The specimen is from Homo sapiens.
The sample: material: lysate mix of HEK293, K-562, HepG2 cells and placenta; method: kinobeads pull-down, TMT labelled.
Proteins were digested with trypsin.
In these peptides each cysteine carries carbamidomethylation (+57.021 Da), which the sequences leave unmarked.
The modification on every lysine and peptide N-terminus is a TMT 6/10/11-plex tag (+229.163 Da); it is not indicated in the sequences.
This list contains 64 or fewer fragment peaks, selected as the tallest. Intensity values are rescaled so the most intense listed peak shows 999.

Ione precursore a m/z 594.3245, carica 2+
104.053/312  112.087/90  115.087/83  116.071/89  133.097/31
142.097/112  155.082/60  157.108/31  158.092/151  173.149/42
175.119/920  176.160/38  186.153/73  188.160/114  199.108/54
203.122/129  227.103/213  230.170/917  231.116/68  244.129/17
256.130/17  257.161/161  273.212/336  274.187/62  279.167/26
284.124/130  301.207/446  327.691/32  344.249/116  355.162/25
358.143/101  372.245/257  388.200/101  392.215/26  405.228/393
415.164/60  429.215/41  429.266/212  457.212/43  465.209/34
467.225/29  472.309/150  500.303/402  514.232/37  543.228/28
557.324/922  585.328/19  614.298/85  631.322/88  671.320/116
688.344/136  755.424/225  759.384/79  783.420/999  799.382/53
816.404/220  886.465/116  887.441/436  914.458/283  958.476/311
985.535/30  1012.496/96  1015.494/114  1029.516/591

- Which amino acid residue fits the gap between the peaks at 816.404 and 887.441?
  The gap amounts to 71.037; the matching residue is alanine (A) at residue mass 71.037.

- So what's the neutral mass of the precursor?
  Computed: 1186.634 Da. Method: (m/z − 1.00728) × 2.

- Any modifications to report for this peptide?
  No modification to report.

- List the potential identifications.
  AAGAGPEMVR
Estimated confidence: 99%

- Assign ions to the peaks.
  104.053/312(imm. M)  112.087/90(imm. R-NH3)  115.087/83(n/a)  116.071/89(n/a)  133.097/31(n/a)
142.097/112(n/a)  155.082/60(int GP)  157.108/31(y1-H2O)  158.092/151(y1-NH3)  173.149/42(n/a)
175.119/920(y1)  176.160/38(n/a)  186.153/73(n/a)  188.160/114(n/a)  199.108/54(int PE-CO)
203.122/129(int MV-CO)  227.103/213(int PE)  230.170/917(cleaved tag)  231.116/68(int MV)  244.129/17(n/a)
256.130/17(n/a)  257.161/161(y2-NH3)  273.212/336(a1)  274.187/62(y2)  279.167/26(n/a)
284.124/130(int GPE)  301.207/446(b1)  327.691/32(n/a)  344.249/116(a2)  355.162/25(int AGPE)
358.143/101(int PEM)  372.245/257(b2)  388.200/101(y3-NH3)  392.215/26(n/a)  405.228/393(y3)
415.164/60(int GPEM)  429.215/41(n/a)  429.266/212(b3)  457.212/43(int PEMV)  465.209/34(n/a)
467.225/29(n/a)  472.309/150(a4)  500.303/402(b4)  514.232/37(n/a)  543.228/28(n/a)
557.324/922(b5)  585.328/19(n/a)  614.298/85(y5-NH3)  631.322/88(y5)  671.320/116(y6-NH3)
688.344/136(y6)  755.424/225(a7)  759.384/79(y7)  783.420/999(b7)  799.382/53(y8-NH3)
816.404/220(y8)  886.465/116(a8)  887.441/436(y9)  914.458/283(b8)  958.476/311(n/a)
985.535/30(n/a)  1012.496/96(n/a)  1015.494/114(n/a)  1029.516/591(n/a)

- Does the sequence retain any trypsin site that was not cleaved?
  Missed cleavages: none.

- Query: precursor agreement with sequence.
  Theoretical m/z 594.3238; mass error +1.1 ppm.

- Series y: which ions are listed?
  y1, y2, y3, y5, y6, y7, y8 and y9.